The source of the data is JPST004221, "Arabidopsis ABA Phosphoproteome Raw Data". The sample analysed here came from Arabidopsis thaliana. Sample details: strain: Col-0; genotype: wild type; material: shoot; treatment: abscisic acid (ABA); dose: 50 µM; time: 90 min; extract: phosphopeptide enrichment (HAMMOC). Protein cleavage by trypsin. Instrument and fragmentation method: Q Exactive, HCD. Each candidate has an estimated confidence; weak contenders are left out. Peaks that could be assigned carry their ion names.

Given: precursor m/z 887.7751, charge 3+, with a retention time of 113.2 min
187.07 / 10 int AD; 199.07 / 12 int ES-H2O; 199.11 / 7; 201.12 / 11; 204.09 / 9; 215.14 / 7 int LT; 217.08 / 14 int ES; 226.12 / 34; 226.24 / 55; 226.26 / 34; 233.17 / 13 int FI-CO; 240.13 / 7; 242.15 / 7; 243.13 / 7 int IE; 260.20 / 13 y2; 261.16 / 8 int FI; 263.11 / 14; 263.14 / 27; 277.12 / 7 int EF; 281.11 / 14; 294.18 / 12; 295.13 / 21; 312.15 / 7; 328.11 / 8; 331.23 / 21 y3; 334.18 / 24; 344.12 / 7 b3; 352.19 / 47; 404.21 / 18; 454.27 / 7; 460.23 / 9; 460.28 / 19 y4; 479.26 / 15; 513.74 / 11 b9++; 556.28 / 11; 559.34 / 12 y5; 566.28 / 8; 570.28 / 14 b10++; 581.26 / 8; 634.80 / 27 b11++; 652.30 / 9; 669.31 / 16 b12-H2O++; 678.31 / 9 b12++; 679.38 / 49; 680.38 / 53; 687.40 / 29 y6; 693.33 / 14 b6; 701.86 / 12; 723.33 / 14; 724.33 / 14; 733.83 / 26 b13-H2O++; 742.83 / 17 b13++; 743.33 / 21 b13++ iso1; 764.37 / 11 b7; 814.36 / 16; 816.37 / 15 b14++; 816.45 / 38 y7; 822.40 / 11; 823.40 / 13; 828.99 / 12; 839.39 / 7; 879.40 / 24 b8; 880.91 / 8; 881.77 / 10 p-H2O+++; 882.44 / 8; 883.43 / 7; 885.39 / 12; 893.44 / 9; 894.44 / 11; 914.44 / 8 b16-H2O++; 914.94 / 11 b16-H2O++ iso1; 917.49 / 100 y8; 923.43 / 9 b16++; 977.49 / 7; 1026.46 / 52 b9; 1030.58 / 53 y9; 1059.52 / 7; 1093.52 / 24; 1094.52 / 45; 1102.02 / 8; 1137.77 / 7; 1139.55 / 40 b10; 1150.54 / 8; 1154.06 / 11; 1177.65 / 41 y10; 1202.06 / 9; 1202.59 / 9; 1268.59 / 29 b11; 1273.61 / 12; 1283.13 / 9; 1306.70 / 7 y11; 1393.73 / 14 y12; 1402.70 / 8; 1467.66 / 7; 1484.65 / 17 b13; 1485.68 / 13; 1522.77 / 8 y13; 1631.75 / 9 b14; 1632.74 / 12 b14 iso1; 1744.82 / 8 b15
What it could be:
1. NNDVHLADFIESEFLTEQVEAIK	99%
Elemental formula: C118H181N29O41
Matched intensity: 50%